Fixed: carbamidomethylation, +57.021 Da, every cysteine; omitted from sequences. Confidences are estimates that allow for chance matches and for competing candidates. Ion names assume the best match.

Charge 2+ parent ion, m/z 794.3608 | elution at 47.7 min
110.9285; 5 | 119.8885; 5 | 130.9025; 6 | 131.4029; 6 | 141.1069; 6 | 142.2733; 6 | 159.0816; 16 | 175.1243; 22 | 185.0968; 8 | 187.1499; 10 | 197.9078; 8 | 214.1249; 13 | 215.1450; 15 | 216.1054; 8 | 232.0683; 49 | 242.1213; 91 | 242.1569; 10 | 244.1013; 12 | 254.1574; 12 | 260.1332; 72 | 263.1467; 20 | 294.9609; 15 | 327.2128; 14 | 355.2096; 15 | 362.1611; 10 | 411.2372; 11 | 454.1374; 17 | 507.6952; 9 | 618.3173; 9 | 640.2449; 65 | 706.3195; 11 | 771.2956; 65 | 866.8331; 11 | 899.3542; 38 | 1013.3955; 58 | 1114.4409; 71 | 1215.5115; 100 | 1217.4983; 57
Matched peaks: y12-H2O^2 = 706.3195 | y10 = 1215.5115
Shortlist:
1. TGTLTTNQM[Oxidation]SVCKM - 60%
Observed mass: 1586.707 Da

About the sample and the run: Species sampled: Homo sapiens. Acquired with HCD fragmentation.